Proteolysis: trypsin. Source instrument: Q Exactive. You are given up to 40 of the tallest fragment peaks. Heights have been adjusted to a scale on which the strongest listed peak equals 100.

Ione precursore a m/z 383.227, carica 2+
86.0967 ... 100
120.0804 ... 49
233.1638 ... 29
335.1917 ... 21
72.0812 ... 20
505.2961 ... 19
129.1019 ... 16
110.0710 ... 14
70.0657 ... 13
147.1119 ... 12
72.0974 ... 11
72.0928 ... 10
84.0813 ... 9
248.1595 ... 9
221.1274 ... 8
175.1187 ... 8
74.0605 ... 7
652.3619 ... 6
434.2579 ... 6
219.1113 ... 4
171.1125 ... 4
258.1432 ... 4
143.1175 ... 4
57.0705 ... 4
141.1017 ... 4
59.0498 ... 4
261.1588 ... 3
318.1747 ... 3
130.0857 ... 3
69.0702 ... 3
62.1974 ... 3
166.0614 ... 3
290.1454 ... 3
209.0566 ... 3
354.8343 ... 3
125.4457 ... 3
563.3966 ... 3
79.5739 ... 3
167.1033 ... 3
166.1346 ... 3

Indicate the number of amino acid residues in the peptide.
The peptide is 7 residues long.

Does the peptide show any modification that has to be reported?
No modification to report.

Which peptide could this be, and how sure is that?
LFAVSTK
Confidence: 0.99

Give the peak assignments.
- 86.0967: immonium L/I
- 120.0804: immonium F
- 233.1638: a2
- 335.1917: y3
- 72.0812: immonium V
- 505.2961: y5
- 129.1019: y1-H2O
- 147.1119: y1
- 84.0813: immonium K-NH3
- 248.1595: y2
- 74.0605: immonium T
- 652.3619: y6
- 434.2579: y4
- 219.1113: FA internal
- 171.1125: AV internal
- 258.1432: AVS internal
- 143.1175: AV-CO internal
- 261.1588: b2
- 318.1747: y6-NH3++
- 130.0857: y1-NH3

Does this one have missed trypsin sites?
The peptide contains none.

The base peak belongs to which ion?
m/z: 86.0967 | Ion: immonium L/I | Description: the immonium ion of leucine or isoleucine

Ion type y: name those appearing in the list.
y1, y2, y3, y4, y5 and y6.